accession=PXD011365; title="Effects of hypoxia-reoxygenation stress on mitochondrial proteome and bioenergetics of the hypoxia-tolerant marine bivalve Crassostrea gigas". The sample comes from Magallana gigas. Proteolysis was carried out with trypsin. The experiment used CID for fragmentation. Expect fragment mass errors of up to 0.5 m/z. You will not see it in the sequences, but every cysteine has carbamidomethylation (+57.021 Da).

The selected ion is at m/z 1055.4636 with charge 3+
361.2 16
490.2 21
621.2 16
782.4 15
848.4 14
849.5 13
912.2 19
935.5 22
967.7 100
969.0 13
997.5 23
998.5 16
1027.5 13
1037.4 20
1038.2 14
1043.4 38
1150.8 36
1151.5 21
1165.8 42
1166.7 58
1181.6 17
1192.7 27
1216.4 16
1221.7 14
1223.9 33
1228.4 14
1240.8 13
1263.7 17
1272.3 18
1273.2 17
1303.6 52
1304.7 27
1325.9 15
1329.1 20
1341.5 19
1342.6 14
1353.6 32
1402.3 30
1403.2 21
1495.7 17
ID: LKESQN[Deamidated]TCAALTTFQECDMSNLMEWR
Confidence: tentative, 45%
Could also be: LKESQNTCAALTTFQ[Deamidated]ECDMSNLMEWR [doubtful, 20%]; LKESQ[Deamidated]NTCAALTTFQECDMSNLMEWR [doubtful, 15%]; LKESQNTCAALTTFQECDMSNLMEWR via the M+1 peak [doubtful, 5%]
Precursor neutral mass: 3163.369 Da
Peak assignments (best match):
361.2 y2+
490.2 y3+
621.2 y4+
848.4 y6+
935.5 y7+
1181.6 y9+
1341.5 y10+
1216.4 b21++
1402.3 b24++
1495.7 b25++
1263.7 b22-H2O++
1329.1 b23-H2O++
1342.6 y10+ isotope